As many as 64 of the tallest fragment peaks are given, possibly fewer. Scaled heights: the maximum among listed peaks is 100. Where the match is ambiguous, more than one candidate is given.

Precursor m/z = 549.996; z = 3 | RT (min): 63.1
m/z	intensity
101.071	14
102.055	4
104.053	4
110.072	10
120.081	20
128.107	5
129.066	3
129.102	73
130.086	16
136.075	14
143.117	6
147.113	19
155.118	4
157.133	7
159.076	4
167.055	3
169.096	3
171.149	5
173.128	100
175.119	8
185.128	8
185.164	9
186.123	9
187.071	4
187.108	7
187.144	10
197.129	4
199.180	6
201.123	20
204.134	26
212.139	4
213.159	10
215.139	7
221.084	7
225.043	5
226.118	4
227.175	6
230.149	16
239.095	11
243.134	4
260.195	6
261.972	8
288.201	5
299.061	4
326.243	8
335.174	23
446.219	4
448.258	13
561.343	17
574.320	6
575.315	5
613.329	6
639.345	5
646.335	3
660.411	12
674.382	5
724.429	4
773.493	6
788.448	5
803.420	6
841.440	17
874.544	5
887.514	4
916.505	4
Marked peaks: [(104.053, "immonium M"), (129.102, "y(1)-H2O"), (130.086, "y(1)-NH3"), (147.113, "y(1)"), (173.128, "a(2)"), (185.164, "internal-LV-CO"), (186.123, "y(2)-H2O"), (187.108, "y(2)-NH3"), (187.144, "internal-TL-CO"), (197.129, "internal-TL-H2O"), (199.180, "internal-LL-CO"), (201.123, "b(2)"), (204.134, "y(2)"), (212.139, "internal-TK-H2O"), (213.159, "internal-LV"), (215.139, "internal-TL"), (227.175, "internal-LL"), (230.149, "internal-TK"), (326.243, "internal-LVL"), (335.174, "y(3)"), (448.258, "y(4)"), (561.343, "y(5)"), (646.335, "b(6)"), (660.411, "y(6)"), (724.429, "y(13)++"), (773.493, "y(7)"), (874.544, "y(8)")]
Top hit: TVTKTDKTLVLLMGK (confident)
Modifications: none
Calculated monoisotopic mass: 1646.9641 Da
Explained intensity: 64%
Source protein: Profilin-1 (PFN1, P07737)
Protein positions: 102-116
Taxon: Homo sapiens
Precursor neutral mass: 1646.966 Da
Order not shown by the fragments: T1-V2, T3-D6

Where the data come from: Sample origin: Homo sapiens. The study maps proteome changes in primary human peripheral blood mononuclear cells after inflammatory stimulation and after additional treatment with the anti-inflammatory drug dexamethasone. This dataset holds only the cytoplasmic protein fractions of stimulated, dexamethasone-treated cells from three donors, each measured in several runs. Dissociation method: HCD.